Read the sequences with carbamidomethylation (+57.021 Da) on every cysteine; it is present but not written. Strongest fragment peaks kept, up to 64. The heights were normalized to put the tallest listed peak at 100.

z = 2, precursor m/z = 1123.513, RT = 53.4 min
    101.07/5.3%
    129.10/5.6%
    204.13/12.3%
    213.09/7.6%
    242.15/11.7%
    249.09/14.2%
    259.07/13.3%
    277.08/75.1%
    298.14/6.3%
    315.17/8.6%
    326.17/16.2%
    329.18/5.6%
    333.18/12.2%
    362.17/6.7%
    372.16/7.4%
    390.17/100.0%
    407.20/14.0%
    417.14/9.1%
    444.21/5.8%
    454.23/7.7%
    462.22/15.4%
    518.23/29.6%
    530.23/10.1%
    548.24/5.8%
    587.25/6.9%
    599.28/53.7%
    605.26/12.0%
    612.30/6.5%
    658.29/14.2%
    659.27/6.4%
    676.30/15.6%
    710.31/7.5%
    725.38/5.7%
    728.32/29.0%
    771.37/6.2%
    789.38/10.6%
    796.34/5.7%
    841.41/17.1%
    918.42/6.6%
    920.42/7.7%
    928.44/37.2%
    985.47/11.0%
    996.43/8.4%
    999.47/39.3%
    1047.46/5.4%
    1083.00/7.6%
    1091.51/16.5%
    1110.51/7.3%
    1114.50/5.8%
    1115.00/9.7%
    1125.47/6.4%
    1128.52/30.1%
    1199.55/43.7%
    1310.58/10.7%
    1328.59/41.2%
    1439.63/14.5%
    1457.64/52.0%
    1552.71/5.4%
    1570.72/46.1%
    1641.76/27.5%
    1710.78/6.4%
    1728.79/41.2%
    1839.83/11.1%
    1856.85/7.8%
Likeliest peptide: M[Oxidation]ELQSALEEAEASLEHEEGK (prob. 0.99)
Molecular formula: C92H148N24O39S
Theoretical neutral mass: 2245.0056 Da
Share of listed intensity explained: 93%
Bonds covered: 17 of 19
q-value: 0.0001
Source protein: Myosin-7 (MYH7, P12883)
Taxon: Homo sapiens
Residues the ladder does not order: M1-E2, G19-K20
What each peak is:
    101.07/5.3% Imm-Q
    129.10/5.6% y1-H2O
    204.13/12.3% y2
    213.09/7.6% b2-CH4SO
    242.15/11.7% int(LQ)
    249.09/14.2% a2
    259.07/13.3% b2-H2O
    277.08/75.1% b2
    298.14/6.3% unknown
    315.17/8.6% y3-H2O
    326.17/16.2% b3-CH4SO
    329.18/5.6% int(LQS)
    333.18/12.2% y3
    362.17/6.7% a3
    372.16/7.4% b3-H2O
    390.17/100.0% b3
    407.20/14.0% unknown
    417.14/9.1% unknown
    444.21/5.8% y4-H2O
    454.23/7.7% b4-CH4SO
    462.22/15.4% y4
    518.23/29.6% b4
    530.23/10.1% unknown
    548.24/5.8% unknown
    587.25/6.9% b5-H2O
    599.28/53.7% y5
    605.26/12.0% b5
    612.30/6.5% b6-CH4SO
    658.29/14.2% b6-H2O
    659.27/6.4% b6-NH3
    676.30/15.6% b6
    710.31/7.5% y6-H2O
    725.38/5.7% b7-CH4SO
    728.32/29.0% y6
    771.37/6.2% b7-H2O
    789.38/10.6% b7
    796.34/5.7% unknown
    841.41/17.1% y7
    918.42/6.6% b8
    920.42/7.7% y17-NH3++
    928.44/37.2% y8
    985.47/11.0% y18++
    996.43/8.4% unknown
    999.47/39.3% y9
    1047.46/5.4% b9
    1083.00/7.6% unknown
    1091.51/16.5% p-CH4SO++
    1110.51/7.3% y10-H2O
    1114.50/5.8% p-H2O++
    1115.00/9.7% p-NH3++
    1125.47/6.4% unknown
    1128.52/30.1% y10
    1199.55/43.7% y11
    1310.58/10.7% y12-H2O
    1328.59/41.2% y12
    1439.63/14.5% y13-H2O
    1457.64/52.0% y13
    1552.71/5.4% y14-H2O
    1570.72/46.1% y14
    1641.76/27.5% y15
    1710.78/6.4% y16-H2O
    1728.79/41.2% y16
    1839.83/11.1% y17-NH3
    1856.85/7.8% y17

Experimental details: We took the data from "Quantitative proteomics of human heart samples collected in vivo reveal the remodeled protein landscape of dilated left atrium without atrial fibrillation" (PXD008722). The sample under study is from Homo sapiens. Recorded for this sample: material: right atrium biopsy; clinical group: mitral valve regurgitation; fraction: 10. Proteolysis was carried out with trypsin. Measured on Q Exactive (HCD).